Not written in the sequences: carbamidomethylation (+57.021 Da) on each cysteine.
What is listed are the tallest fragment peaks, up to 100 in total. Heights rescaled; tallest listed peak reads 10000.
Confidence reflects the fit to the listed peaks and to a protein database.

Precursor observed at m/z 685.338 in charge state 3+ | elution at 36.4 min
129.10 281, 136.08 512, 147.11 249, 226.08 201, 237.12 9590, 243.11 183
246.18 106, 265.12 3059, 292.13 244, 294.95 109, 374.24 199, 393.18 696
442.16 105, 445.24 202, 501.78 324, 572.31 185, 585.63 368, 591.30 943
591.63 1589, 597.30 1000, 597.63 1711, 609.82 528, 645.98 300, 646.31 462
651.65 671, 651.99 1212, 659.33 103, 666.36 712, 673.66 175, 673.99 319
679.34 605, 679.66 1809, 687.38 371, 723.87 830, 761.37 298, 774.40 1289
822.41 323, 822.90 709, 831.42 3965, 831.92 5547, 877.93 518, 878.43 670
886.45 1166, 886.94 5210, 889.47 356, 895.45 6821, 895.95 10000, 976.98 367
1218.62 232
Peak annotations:
129.10 → y1-H2O
136.08 → imm Y
147.11 → y1
237.12 → a2
243.11 → internal QN
246.18 → y2
265.12 → b2
292.13 → internal YQ
374.24 → y3
393.18 → b3
445.24 → y7 2+
501.78 → y8 2+
597.30 → y15 3+
597.63 → y15 3+ iso1
609.82 → y10 2+
651.65 → y16 3+
651.99 → y16 3+ iso1
666.36 → y11 2+
679.34 → precursor-H2O 3+
679.66 → precursor-NH3 3+
723.87 → y12 2+
761.37 → y6
774.40 → y13 2+
822.41 → y14-H2O 2+
822.90 → y14-NH3 2+
831.42 → y14 2+
831.92 → y14 2+ iso1
886.45 → y15-H2O 2+
886.94 → y15-NH3 2+
889.47 → y7
895.45 → y15 2+
895.95 → y15 2+ iso1
976.98 → y16 2+
1218.62 → y10
Assignment: TYQNTDLSEIKEEEQVK (0.99)
PTMs: none; Molecular formula: C87H140N22O35; Calculated monoisotopic mass: 2052.9851 Da; Protein match: Leucine-rich repeat flightless-interacting protein 1 (LRRFIP1, Q32MZ4); Protein positions: 596-612; Measured neutral mass: 2052.992 Da

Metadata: Sample source (organism): Homo sapiens. Fragmentation by HCD.